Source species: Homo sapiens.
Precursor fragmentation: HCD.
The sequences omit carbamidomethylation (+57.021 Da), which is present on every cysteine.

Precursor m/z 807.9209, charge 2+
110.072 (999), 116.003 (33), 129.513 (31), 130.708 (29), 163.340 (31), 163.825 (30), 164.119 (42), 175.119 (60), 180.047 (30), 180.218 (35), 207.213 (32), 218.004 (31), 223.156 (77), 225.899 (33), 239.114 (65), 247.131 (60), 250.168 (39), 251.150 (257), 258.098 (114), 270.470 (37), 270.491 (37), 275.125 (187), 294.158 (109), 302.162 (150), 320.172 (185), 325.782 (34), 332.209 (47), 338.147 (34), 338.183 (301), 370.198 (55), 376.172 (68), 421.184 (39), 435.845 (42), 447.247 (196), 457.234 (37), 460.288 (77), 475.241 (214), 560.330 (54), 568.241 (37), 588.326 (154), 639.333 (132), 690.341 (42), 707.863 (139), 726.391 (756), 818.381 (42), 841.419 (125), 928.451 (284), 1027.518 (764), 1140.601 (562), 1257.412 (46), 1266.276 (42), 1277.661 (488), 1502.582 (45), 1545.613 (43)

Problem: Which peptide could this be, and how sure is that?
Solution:
1) VTHHLVSDHEATLR (confidence 99%)

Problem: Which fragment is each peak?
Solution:
- y1, 175.12
- y4, 460.29
- y6, 726.39
- y7, 841.42
- y8, 928.45
- y9, 1027.52
- y10, 1140.60
- y11, 1277.66
- y11++, 639.33
- y12++, 707.86
- b3, 338.18
- b4, 475.24
- b5, 588.33
- b3-H2O, 320.17
- b4-H2O, 457.23
- a4, 447.25
- a5, 560.33
- internal-HL-CO, 223.16
- internal-TH, 239.11
- internal-HH-CO, 247.13
- internal-HL, 251.15
- internal-HH, 275.13
- internal-HEA, 338.15
- internal-THH, 376.17
- imm H, 110.07

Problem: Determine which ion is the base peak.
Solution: mz=110.072; ion=imm H; description=the immonium ion of histidine